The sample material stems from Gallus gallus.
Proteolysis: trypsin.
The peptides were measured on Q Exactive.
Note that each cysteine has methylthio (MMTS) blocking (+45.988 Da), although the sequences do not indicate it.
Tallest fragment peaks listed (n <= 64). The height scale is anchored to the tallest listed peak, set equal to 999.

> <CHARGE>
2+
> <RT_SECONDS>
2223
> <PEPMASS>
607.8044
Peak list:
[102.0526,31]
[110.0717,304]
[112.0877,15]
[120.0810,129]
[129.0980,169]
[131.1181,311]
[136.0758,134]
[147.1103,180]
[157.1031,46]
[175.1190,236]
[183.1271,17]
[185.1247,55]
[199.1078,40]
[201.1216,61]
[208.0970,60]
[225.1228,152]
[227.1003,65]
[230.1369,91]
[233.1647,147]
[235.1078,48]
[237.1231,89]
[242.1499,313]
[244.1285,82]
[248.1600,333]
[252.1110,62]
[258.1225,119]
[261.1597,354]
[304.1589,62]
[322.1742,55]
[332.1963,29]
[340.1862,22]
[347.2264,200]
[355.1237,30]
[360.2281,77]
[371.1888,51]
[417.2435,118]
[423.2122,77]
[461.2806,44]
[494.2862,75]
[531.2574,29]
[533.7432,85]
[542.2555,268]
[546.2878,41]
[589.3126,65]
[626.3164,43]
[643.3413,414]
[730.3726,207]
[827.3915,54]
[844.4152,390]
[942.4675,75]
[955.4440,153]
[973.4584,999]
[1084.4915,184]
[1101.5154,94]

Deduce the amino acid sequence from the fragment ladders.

The precursor ion (m/z 607.8044, charge 2+) has a neutral mass of 1213.594 Da.

y-ion series, C-terminus onward, starting at 19.018 (water plus a proton):
y1 175.1190: +156.1012 = R
y2 304.1589: +129.0399 = E
y3 417.2435: +113.0846 = L/I
y4 546.2878: +129.0443 = E
y5 643.3413: +97.0535 = P
y6 730.3726: +87.0313 = S
y7 844.4152: +114.0426 = N
y8 973.4584: +129.0432 = E
y9 1101.5154: +128.0570 = Q
From the last y ion to the intact peptide (MH+): 113.09 = L/I

b fragments, read from the N-terminus, starting with one proton (1.007):
b2 242.1499: +241.1426 = a gap consistent with L/I + Q
b3 371.1888: +129.0389 = E

The sequence assigned to this spectrum is IQENSPELER, and its computed mass is 1213.594 Da. Telling L from I takes more than these masses.

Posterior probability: 0.99
Ion assignments: 175.1190 y1, 304.1589 y2, 417.2435 y3, 546.2878 y4, 643.3413 y5, 322.1742 y5^2+, 730.3726 y6, 844.4152 y7, 973.4584 y8, 1101.5154 y9, 242.1499 b2, 371.1888 b3, 626.3164 y5-NH3, 827.3915 y7-NH3, 955.4440 y8-H2O, 1084.4915 y9-NH3, 542.2555 y9-H2O^2+, 225.1228 b2-NH3, 199.1078 int(PE-CO), 227.1003 int(PE), 340.1862 int(PEL), 112.0877 imm R-NH3